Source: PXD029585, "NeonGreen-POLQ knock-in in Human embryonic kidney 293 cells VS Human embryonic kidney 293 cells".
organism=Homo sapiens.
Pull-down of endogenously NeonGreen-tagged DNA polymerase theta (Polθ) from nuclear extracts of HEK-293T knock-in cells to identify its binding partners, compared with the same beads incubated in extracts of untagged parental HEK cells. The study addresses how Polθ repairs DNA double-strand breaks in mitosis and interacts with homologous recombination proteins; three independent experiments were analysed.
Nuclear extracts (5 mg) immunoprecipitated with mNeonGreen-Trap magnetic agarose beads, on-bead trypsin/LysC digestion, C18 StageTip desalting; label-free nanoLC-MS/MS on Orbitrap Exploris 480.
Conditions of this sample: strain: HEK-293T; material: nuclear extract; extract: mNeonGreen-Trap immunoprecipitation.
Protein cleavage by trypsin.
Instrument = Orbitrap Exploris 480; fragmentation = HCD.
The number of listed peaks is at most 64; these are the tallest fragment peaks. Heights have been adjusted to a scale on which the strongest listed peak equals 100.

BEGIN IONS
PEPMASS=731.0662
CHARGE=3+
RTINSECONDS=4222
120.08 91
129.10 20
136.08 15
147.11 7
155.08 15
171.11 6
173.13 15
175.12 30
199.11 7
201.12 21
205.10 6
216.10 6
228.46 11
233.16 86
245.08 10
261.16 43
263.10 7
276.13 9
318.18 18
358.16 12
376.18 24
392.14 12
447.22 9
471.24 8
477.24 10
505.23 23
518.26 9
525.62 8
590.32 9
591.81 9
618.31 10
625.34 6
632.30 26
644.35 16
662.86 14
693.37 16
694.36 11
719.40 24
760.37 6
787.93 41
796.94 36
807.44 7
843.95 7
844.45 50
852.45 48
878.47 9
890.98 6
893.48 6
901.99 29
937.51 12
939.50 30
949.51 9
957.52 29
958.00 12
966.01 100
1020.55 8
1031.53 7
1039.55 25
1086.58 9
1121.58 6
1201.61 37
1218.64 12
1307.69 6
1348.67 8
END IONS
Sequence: LFGAVEHLQLANSYGLFRR 99%
Mods: none; Chemical formula: C101H155N29O26; Precursor error: +3.2 ppm; Intensity explained: 54%; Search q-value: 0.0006; Source protein: Lipase maturation factor 2 (LMF2, Q9BU23); Species: Homo sapiens; Precursor neutral mass: 2190.177 Da; Residues whose order the peaks leave open: Q9-R18
Fragment assignments: 120.08 -> immonium F, 136.08 -> immonium Y, 171.11 -> internal AV, 175.12 -> y1, 205.10 -> internal FG, 233.16 -> a2, 261.16 -> b2, 276.13 -> internal FGA, 318.18 -> b3, 590.32 -> y10-NH3(2+), 625.34 -> y16(3+), 644.35 -> y17(3+), 662.86 -> y11(2+), 693.37 -> y18(3+), 719.40 -> y12(2+), 787.93 -> y13(2+), 843.95 -> y14-NH3(2+), 852.45 -> y14(2+), 893.48 -> y15-NH3(2+), 901.99 -> y15(2+), 937.51 -> y16(2+), 966.01 -> y17(2+), 1039.55 -> y18(2+), 1307.69 -> y11-NH3